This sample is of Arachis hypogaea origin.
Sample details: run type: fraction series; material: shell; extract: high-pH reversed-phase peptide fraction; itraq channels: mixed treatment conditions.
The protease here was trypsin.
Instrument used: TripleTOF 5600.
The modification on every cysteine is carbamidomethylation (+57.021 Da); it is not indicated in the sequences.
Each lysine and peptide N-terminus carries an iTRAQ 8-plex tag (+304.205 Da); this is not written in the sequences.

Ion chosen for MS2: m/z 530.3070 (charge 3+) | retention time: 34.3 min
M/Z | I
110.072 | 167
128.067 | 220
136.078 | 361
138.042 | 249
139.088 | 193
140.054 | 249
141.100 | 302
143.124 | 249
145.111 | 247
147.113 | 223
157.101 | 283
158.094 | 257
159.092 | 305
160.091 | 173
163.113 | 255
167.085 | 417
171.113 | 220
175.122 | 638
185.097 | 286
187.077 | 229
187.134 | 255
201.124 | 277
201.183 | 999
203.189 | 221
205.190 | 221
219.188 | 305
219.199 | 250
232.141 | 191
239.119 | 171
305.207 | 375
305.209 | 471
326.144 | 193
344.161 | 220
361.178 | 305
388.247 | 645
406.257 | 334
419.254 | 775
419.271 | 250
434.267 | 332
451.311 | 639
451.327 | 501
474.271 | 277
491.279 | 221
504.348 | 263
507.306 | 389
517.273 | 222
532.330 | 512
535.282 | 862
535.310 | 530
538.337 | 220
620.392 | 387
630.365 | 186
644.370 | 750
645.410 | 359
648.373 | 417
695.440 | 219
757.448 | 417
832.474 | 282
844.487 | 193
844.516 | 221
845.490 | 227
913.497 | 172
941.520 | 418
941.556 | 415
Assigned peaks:
* 175.122 = y(1)+ +R
* 361.178 = y(3)+ +GE
* 474.271 = y(4)+ +L
* 644.370 = y(6)+ +GL
* 757.448 = y(7)+ +L
* 844.487 = y(8)+ +S
* 941.556 = y(9)+ +P
* 406.257 = b(1)+ +T
* 535.310 = b(2)+ +E
* 832.474 = b(5)+ +IPS
* 158.094 = y(1)-NH3+
* 344.161 = y(3)-NH3+
* 630.365 = b(3)-H2O+
* 507.306 = a(2)+
* 620.392 = a(3)+
Match: TEIPSLGLLGER (high)
Molecular formula: C63[13C]7H121N18[15N]O22
Calculated monoisotopic mass: 1587.9139 Da
Share of listed intensity explained: 26%
Bond coverage: 9 of 11
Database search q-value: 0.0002
Neutral mass: 1587.899 Da